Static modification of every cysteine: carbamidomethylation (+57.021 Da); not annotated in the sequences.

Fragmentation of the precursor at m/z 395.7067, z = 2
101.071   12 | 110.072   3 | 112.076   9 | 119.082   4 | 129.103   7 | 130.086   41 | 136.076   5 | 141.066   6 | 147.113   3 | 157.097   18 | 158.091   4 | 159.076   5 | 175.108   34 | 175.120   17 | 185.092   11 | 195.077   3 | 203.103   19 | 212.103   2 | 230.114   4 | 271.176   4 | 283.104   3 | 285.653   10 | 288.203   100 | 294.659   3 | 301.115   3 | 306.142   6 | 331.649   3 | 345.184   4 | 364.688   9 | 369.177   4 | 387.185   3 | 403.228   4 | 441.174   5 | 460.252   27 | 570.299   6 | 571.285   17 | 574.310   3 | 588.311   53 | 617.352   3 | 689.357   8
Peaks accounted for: y1 175.12, y2 288.20, y3 403.23, y4 460.25, y5 588.31, y5 2+ 294.66, y6 689.36, y6 2+ 345.18, b2 203.10, y1-NH3 158.09, y2-NH3 271.18, y5-H2O 570.30, y5-NH3 571.29, y5-H2O 2+ 285.65, b2-H2O 185.09, a2 175.11, int TQ-H2O 212.10, int TQ 230.11, int QGD 301.12, imm(Q) 101.07
First choice: TTQGDIR
Assignment confidence: confident
PTMs: none; Theoretical neutral mass: 789.3981 Da; Precursor mass error: +1.0 ppm; Share of listed intensity explained: 71%; Protein match: Peptidyl-prolyl cis-trans isomerase (C7S16_1275, A0AAW9D422); Protein positions: 34-40; Protein's organism: Burkholderia thailandensis; Order taken from the database: none

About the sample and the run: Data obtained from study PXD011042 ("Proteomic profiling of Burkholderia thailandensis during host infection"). Species listed for the study: Homo sapiens and Burkholderia thailandensis. Sample details: extract: total lysate (input); fraction: gel band 9. Digestion: trypsin. Acquisition was done on Q Exactive.